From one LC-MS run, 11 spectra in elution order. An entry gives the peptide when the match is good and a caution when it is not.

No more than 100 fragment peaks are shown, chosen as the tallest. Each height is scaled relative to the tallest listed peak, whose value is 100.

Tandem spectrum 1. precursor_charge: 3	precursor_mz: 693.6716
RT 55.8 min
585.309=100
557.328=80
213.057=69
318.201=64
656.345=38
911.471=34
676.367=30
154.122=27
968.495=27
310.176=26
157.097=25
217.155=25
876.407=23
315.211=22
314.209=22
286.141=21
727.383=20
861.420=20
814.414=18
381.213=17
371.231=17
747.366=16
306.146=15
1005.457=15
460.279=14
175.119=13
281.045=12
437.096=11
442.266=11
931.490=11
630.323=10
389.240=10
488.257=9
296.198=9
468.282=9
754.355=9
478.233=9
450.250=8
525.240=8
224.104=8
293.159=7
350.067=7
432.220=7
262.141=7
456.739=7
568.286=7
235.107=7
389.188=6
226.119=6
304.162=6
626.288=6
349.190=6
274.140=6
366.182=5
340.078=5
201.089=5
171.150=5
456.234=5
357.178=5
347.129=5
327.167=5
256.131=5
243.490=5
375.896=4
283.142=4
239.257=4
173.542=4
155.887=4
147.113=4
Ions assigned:
157.097,b2
175.119,y1
226.119,APG internal
256.131,PSA internal
283.142,PGAG internal
286.141,b3
293.159,y6 2+
327.167,PSAA internal
357.178,b4
456.234,y10 2+
456.739,y10 2+ M+1
488.257,y5
568.286,y6-NH3
585.309,y6
656.345,y7
727.383,y8
814.414,y9
861.420,y22 2+
911.471,y10
968.495,y11
Call: GVEAPGAGGGGATGAGPSAAPAGGQR picked at isotope +1, probability 90%
Elemental formula: C84H136N30O32; Matched intensity: 35%; Organism: Chlamydomonas reinhardtii

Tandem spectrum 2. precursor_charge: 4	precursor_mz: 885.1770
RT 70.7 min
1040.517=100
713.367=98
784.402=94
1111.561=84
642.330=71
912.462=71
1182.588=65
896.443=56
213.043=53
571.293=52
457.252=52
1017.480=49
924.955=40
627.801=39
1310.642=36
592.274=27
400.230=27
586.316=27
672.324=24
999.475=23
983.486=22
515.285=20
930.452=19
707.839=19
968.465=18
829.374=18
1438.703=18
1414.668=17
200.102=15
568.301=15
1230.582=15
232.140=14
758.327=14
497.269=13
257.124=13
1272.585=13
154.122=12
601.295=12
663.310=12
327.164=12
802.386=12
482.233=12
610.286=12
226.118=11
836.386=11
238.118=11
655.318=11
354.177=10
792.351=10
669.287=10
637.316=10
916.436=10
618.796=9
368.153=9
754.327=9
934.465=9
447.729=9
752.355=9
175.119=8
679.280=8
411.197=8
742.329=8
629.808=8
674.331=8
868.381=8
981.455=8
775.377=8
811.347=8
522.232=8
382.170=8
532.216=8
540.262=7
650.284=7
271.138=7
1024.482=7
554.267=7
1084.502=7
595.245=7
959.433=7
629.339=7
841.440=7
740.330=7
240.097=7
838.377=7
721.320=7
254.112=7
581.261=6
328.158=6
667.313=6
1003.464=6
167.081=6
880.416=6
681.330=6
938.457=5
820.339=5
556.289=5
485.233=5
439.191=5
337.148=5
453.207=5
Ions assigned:
175.119,y1
200.102,QA internal
226.118,PQ internal
232.140,y2
257.124,QQ internal
271.138,QAA internal
327.164,PSAA internal
328.158,QQA internal
354.177,PQQ internal
400.230,y4
411.197,GPQQ internal
457.252,y5
482.233,PQQQ internal
485.233,PSAAAS internal
497.269,b5-H2O
515.285,b5
554.267,y6-NH3
556.289,y13 2+
568.301,b6-H2O
571.293,y6
586.316,b6
592.274,b12-H2O 2+
601.295,b12 2+
627.801,b13-H2O 2+
642.330,y7
663.310,b14-H2O 2+
672.324,b14 2+
681.330,PQQQQA internal
707.839,b15 2+
713.367,y8
775.377,y17-NH3 2+
784.402,y9
802.386,b8
836.386,b18-H2O 2+
896.443,y19 2+
912.462,y10
916.436,y20-NH3 2+
924.955,y20 2+
930.452,b9
968.465,y21 2+
983.486,y11
999.475,b10-H2O
1017.480,b10
1040.517,y12
1111.561,y13
1182.588,y14
1272.585,b13
1310.642,y15
1414.668,b15
1438.703,y16
Call: TSGAK(but)ASEQSPSAAASTSGPQQQQAAGAQAAANGPAGR, probability 90%
Elemental formula: C142H233N49O57; Precursor mass error: -1.4 ppm; Matched intensity: 76%; Organism: Chlamydomonas reinhardtii

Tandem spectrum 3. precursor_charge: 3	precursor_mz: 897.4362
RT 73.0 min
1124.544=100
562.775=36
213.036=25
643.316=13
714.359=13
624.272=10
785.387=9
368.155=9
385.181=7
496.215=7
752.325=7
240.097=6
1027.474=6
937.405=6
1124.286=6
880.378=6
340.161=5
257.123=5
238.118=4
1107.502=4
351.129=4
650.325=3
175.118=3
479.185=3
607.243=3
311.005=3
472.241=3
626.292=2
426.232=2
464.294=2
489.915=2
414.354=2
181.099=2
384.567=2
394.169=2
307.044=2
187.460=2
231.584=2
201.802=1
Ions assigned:
175.118,y1
240.097,b2-NH3
257.123,b2
340.161,PGGQ internal
368.155,b3-NH3
385.181,b3
496.215,b4-NH3
562.775,y13 2+
624.272,b5-NH3
626.292,y7-NH3
643.316,y7
714.359,y8
752.325,b6-NH3
785.387,y9
880.378,b7-NH3
937.405,b8-NH3
1027.474,y12
1107.502,y13-NH3
1124.544,y13
Call: QQQQQQQGGGAGPTGLPGGQAAGGGPAER picked at isotope +2, probability 85%
Elemental formula: C108H174N40O41; Matched intensity: 78%; Organism: Chlamydomonas reinhardtii

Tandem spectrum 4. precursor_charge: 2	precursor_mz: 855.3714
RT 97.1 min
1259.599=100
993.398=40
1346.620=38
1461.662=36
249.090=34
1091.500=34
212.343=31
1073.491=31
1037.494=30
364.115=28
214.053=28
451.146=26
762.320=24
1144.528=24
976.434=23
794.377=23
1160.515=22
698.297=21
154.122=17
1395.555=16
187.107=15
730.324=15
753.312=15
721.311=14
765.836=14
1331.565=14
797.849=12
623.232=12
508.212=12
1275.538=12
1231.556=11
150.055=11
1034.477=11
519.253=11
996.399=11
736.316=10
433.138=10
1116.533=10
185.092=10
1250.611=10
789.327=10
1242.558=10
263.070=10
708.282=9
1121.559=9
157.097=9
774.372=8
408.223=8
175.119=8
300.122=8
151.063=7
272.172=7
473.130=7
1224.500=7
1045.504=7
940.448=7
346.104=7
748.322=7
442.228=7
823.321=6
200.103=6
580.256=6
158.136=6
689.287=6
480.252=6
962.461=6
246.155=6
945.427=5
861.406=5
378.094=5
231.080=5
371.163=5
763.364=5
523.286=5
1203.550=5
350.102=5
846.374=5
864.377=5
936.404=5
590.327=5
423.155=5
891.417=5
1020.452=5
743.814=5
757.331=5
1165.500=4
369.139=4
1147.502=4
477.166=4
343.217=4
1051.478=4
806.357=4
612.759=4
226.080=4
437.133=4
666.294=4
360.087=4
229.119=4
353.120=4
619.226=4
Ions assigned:
185.092,b2-CH4SO
187.107,y2
231.080,b2-H2O
249.090,b2
346.104,b3-H2O
350.102,M(ox)DS internal
364.115,b3
371.163,GNQA internal
433.138,b4-H2O
437.133,D(na)GNQ internal
451.146,b4
619.226,b6
623.232,y6
736.316,y7
846.374,b9
864.377,y8
1034.477,y10
1073.491,y11-H2O
1091.500,y11
1144.528,y12-H2O
1160.515,b12-CH4SO
1224.500,b12
1242.558,y13-NH3
1259.599,y13
1346.620,y14
1395.555,b14
1461.662,y15
Call: TM(ox)DSPAGGLQLDGNQAP with a sodium ion in place of a proton (+21.982 Da); the site is not settled, probability 90%
Organism: Chlamydomonas reinhardtii

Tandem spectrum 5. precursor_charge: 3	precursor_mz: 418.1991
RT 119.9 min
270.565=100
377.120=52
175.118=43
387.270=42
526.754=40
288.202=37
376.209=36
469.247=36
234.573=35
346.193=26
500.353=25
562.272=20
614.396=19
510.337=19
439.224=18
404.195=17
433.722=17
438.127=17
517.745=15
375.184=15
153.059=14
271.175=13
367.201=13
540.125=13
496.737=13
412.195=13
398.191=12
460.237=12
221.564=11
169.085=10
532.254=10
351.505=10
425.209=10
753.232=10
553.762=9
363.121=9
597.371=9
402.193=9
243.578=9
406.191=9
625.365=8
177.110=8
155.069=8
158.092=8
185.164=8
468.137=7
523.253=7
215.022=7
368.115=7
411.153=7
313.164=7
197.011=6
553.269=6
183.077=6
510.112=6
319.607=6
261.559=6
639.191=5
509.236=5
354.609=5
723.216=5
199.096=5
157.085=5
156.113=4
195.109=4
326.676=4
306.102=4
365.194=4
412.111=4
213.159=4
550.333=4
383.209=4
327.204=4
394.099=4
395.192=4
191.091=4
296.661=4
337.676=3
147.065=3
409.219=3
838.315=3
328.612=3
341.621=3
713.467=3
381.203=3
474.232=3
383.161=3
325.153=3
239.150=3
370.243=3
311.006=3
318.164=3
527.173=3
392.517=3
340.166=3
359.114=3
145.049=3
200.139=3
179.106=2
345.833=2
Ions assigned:
158.092,y1-NH3
175.118,y1
271.175,y2-NH3
288.202,y2
327.204,VNL internal
370.243,y3-NH3
387.270,y3
412.195,prec-H2O 3+
500.353,y4
597.371,y5-NH3
614.396,y5
713.467,y6
Call: S(ph)ADADVNLVIR, probability 90%
Elemental formula: C49H86N15O21P; Precursor mass error: -8.4 ppm; Matched intensity: 20%; Organism: Chlamydomonas reinhardtii

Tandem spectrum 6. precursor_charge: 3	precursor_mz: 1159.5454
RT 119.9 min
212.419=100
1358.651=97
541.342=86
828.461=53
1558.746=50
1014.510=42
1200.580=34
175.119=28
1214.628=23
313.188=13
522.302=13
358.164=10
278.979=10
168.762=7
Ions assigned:
175.119,y1
541.342,y5
828.461,y8
1014.510,y10
1200.580,y12
1358.651,y14
1558.746,y16
Call: AM(ox)EGAVEGGEAGQGLSAESAVTVTGDAGEGTEPGIVR picked at isotope +1, probability 60%

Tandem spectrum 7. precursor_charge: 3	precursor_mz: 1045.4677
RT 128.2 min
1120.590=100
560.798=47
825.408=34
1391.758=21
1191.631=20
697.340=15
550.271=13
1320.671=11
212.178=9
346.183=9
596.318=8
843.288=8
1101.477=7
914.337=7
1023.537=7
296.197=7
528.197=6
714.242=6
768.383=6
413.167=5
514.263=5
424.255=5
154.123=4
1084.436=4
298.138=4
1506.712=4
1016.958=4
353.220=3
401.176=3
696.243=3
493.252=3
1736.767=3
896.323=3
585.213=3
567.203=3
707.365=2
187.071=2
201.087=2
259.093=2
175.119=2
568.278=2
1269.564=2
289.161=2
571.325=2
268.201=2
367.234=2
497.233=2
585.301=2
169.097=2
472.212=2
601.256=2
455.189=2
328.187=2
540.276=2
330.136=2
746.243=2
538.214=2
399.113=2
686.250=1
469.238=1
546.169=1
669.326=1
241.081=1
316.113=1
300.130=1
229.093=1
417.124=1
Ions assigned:
169.097,PA internal
175.119,y1
187.071,GE internal
201.087,AE internal
229.093,NN internal
241.081,EE-H2O internal
259.093,EE internal
268.201,PK(but)-CO internal
289.161,y3
296.197,PK(but) internal
298.138,EPA internal
300.130,NNA internal
316.113,AED internal
346.183,y4
353.220,PK(but)G internal
367.234,APK(but) internal
401.176,TNNA internal
413.167,PAED internal
417.124,EDDG internal
424.255,APK(but)G internal
493.252,y5
497.233,b5-NH3
514.263,b5
528.197,PAEDD internal
550.271,y6
560.798,y11 2+
568.278,b6-NH3
571.325,PK(but)GAF internal
585.213,PAEDDG internal
585.301,b6
596.318,y12 2+
697.340,y7
768.383,y8
825.408,y9
1023.537,y10
1084.436,b10-NH3
1101.477,b10
1120.590,y11
1191.631,y12
1269.564,b12
1320.671,y13
1506.712,y15
1736.767,y17
Call: ITNNAAEEEEPAEDDGEEAPK(but)GAFGFGGGR, probability 90%
Elemental formula: C132H196N36O53; Precursor mass error: +2.0 ppm; Matched intensity: 80%; Organism: Chlamydomonas reinhardtii

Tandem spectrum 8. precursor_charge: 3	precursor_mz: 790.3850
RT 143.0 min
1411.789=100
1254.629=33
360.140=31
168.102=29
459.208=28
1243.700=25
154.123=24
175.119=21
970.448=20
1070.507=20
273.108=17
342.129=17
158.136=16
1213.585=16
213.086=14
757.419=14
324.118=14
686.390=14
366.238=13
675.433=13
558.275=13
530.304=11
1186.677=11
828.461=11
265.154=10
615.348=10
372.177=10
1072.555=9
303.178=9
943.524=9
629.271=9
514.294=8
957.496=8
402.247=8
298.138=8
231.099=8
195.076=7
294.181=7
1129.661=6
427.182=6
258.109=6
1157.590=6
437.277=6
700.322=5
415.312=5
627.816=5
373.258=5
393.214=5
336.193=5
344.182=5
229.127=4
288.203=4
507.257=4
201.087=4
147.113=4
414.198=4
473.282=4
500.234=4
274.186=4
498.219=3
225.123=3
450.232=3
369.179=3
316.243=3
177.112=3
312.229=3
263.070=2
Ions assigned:
175.119,y1
500.234,b5
514.294,y4
615.348,y5
627.816,y12 2+
629.271,b6
686.390,y6
700.322,b7
757.419,y7
828.461,y8
957.496,y9
1157.590,y11
1254.629,y12
Call: AAEVQ(deam)EAEAAAAPAEEAAATPLER picked at isotope +2, probability 85% / AAEVQEAEAAAAPAEEAAATPLER picked at isotope +3, probability 5%
A deamidated peptide is hard to tell from a heavier isotope of the unmodified one.
Elemental formula: C99H159N27O40; Matched intensity: 19%; Organism: Chlamydomonas reinhardtii

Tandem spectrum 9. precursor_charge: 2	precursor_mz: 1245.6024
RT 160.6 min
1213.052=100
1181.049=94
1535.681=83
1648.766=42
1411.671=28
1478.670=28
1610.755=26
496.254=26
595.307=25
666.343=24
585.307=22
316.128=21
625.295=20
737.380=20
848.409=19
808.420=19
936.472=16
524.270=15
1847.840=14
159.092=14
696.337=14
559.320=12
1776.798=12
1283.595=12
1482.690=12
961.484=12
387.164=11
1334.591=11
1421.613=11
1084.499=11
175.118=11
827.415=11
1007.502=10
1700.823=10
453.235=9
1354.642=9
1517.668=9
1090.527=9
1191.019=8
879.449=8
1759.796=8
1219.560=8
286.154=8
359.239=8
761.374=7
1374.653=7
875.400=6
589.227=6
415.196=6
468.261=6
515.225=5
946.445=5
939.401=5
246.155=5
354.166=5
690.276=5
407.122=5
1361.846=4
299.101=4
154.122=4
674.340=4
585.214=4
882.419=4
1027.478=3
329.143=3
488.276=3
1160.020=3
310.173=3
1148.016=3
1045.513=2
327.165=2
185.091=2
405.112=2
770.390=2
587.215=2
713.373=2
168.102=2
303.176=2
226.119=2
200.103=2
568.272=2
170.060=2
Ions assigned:
159.092,imm(W)
175.118,y1
200.103,AQ internal
246.155,y2
286.154,VW internal
310.173,b3-NH3
316.128,WE internal
329.143,EAQ internal
359.239,y3
387.164,WEA internal
415.196,VWE internal
488.276,y4
496.254,b4-NH3
559.320,y5
625.295,b5-NH3
674.340,y6
696.337,b6-NH3
713.373,b6
761.374,y7
848.409,y8
936.472,b8-H2O
961.484,y9
1090.527,y10
1181.049,y22 2+
1219.560,y11
1334.591,y12
1421.613,y13
1478.670,y14
1517.668,y15-H2O
1535.681,y15
1648.766,y16
1759.796,y17-NH3
1776.798,y17
1847.840,y18
Call: QVVWEAQLGGSDEELSSDAELAR picked at isotope +1, probability 85% / Q(deam)VVWEAQLGGSDEELSSDAELAR, probability 10%
A deamidated peptide is hard to tell from a heavier isotope of the unmodified one.
Elemental formula: C105H165N29O41; Matched intensity: 53%; Organism: Chlamydomonas reinhardtii

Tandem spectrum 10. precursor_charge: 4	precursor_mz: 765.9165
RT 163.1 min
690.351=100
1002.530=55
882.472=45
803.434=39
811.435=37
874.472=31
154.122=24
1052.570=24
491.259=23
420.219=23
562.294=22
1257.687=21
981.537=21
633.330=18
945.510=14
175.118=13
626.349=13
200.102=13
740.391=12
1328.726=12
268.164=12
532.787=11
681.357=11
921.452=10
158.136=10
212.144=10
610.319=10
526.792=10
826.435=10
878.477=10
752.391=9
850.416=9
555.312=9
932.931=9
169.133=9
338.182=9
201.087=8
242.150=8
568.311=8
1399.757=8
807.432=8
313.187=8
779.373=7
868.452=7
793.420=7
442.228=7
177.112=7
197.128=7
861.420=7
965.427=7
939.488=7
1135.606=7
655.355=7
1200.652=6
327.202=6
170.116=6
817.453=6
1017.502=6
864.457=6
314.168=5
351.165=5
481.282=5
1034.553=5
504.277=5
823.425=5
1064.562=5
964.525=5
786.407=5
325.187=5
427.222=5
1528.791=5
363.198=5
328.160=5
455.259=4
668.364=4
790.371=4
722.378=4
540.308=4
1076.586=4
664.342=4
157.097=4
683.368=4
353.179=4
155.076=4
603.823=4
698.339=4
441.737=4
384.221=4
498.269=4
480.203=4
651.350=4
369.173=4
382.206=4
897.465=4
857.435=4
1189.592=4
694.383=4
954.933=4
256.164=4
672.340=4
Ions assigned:
157.097,GV internal
169.133,PV-CO internal
175.118,y1
197.128,PV internal
200.102,GAA internal
201.087,b2
242.150,LQ internal
256.164,GK(but) internal
268.164,VAP internal
313.187,QLA internal
314.168,b3
325.187,PVAG internal
327.202,AGK(but) internal
363.198,y3
382.206,PVAGG internal
384.221,AGK(but)G internal
420.219,y4
442.228,b4
491.259,y5
555.312,b5
562.294,y6
626.349,b6
633.330,y7
672.340,y8-H2O
683.368,b7
690.351,y8
722.378,b8-H2O
740.391,b8
786.407,y9-NH3
803.434,y9
811.435,b9
864.457,b10-H2O
874.472,y10
882.472,b10
945.510,y11
981.537,b11
1002.530,y12
1034.553,b12-H2O
1052.570,b12
1257.687,y14
1328.726,y15
1399.757,y16
1528.791,y17
Call: AELQLAGGAAVAPVAGGVEAAGK(but)GAALGAAAGTSR, probability 90%
Elemental formula: C131H222N40O44; Precursor mass error: +0.2 ppm; Matched intensity: 64%; Organism: Chlamydomonas reinhardtii

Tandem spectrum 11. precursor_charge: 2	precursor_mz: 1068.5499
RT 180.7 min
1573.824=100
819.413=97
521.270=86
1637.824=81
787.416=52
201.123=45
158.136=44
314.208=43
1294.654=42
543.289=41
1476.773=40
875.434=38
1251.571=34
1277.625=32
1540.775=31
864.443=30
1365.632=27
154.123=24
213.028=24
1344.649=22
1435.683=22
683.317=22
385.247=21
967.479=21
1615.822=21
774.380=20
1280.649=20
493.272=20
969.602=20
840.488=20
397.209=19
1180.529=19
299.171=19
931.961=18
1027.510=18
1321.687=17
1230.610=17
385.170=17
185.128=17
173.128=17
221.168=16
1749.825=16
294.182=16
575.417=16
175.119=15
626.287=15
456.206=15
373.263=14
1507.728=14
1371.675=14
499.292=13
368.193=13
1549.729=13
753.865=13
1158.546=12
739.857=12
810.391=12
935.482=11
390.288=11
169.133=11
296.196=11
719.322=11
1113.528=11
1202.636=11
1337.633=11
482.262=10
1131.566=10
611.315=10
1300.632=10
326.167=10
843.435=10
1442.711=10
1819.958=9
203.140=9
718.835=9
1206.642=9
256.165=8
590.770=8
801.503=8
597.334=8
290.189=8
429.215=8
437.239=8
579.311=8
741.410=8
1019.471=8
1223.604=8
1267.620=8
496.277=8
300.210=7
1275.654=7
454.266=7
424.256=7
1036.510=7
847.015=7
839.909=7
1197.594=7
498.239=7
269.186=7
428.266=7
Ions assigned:
173.128,a2
185.128,y2-H2O
201.123,b2
203.140,y2
256.165,y3-H2O
296.196,b3-H2O
314.208,b3
385.247,b4
482.262,b5-NH3
499.292,b5
579.311,b6-NH3
864.443,y9
1027.510,y10
1280.649,y13-CH4SO
1344.649,y13
1476.773,y15-CH4SO
1540.775,y15
1573.824,y16-CH4SO
1637.824,y16
Call: SLIANPPVGM(ox)IYPSAEALAAL + a sodium ion in place of a proton (+21.982 Da) (site open), probability 90%

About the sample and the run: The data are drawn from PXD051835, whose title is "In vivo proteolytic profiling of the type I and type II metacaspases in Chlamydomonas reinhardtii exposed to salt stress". The specimen is from Chlamydomonas reinhardtii. The study maps in vivo protease substrates of the two metacaspases (type I and type II) of the green alga Chlamydomonas reinhardtii under standard conditions and salt stress. Wild type and each metacaspase mutant were differentially labelled at protein N-termini, mixed 1:1, and N-terminal peptides enriched, giving four mixed samples (two mutants by two conditions). The proteins underwent trypsin digestion. Instrument | Q Exactive HF.